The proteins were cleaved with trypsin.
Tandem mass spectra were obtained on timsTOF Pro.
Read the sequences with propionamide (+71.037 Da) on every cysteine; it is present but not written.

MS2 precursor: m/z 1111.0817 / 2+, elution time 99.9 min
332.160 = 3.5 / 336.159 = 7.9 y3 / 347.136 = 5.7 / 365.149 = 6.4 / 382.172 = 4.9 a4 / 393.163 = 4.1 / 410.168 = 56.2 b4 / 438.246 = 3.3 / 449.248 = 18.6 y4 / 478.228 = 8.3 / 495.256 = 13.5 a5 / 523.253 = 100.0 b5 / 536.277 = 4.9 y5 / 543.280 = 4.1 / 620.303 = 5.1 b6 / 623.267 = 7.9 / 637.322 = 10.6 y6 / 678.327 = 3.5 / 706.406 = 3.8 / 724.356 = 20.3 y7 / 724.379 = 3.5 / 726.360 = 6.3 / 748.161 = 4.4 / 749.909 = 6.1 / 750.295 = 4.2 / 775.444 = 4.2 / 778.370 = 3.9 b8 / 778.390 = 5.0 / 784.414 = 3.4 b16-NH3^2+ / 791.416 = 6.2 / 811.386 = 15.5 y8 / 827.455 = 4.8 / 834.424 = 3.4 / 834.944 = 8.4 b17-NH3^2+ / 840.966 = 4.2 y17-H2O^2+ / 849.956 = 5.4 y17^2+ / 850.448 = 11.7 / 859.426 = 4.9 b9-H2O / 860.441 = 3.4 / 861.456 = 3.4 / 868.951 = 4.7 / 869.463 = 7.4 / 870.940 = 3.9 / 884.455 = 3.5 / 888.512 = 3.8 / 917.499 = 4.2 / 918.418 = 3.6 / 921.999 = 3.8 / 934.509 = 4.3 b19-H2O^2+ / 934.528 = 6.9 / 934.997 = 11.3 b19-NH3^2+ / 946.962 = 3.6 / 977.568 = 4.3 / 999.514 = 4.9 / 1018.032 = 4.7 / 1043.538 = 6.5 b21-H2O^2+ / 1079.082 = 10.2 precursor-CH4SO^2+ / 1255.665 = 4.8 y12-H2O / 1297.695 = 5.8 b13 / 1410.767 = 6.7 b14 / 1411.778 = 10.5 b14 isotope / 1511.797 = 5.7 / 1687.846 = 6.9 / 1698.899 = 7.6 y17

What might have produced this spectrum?
(-17.03)-QPSNLPGTVAVHILSSTSLM(+15.99)AV
Confidence: 0.99

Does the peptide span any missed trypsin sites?
Missed cleavages: none.

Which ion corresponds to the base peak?
m/z 523.253 is labelled b5, which refers to the first 5 residues (QPSNL), charge 1+.